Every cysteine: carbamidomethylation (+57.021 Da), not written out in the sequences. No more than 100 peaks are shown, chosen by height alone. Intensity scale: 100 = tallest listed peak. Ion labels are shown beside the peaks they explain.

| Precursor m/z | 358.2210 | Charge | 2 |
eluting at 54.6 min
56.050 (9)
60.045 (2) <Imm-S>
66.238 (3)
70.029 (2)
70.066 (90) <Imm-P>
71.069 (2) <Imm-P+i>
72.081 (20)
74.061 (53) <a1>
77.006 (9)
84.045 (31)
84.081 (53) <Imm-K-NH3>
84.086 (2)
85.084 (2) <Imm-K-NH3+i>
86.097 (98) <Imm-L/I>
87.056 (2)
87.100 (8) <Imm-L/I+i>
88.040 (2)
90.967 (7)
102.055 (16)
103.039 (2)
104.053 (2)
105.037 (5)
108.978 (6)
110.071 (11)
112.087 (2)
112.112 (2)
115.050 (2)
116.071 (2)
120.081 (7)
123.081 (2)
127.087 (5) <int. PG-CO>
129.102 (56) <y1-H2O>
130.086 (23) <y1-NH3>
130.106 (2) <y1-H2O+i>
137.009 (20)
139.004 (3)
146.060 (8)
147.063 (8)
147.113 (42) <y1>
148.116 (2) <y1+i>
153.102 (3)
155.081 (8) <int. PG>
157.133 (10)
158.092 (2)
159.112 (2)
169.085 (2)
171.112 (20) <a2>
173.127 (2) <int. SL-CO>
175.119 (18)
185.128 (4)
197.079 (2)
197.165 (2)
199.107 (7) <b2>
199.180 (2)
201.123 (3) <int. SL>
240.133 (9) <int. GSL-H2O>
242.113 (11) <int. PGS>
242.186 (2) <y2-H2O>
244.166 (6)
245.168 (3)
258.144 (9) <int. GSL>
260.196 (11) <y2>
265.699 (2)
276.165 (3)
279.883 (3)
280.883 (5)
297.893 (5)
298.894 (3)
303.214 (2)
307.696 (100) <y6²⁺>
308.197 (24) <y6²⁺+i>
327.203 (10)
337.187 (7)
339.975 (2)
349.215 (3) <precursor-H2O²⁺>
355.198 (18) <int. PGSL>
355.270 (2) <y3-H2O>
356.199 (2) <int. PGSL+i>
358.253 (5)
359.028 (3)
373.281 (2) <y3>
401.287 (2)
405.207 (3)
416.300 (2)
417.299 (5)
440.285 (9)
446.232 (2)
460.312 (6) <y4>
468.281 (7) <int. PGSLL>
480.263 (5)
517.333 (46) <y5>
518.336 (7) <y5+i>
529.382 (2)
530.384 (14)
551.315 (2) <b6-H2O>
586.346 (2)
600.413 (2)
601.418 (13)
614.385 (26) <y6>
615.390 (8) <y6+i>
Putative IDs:
* TPGSLLK	very high, 99%
Modified residues: none; Chemical formula: C32H58N8O10; Calculated monoisotopic mass: 714.4276 Da; Explained intensity: 69%; Backbone bonds with an ion: 6 of 6; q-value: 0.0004; Measured neutral mass: 714.427 Da; Order not fixed by the main ion series: none

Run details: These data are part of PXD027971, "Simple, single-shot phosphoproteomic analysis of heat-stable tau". The study's record names Macaca mulatta and Rattus norvegicus. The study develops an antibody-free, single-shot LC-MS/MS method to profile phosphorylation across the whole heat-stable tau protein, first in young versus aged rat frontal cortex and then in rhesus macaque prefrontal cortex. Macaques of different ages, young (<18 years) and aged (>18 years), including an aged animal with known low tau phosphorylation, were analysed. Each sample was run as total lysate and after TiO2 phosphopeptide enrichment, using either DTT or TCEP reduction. Recorded for this sample: material: dorsolateral prefrontal cortex; time: 28.6 years of age; age group: aged; extract: heat-stable fraction, total lysate (unenriched). Proteins were cut into peptides with trypsin. MS used: Q Exactive.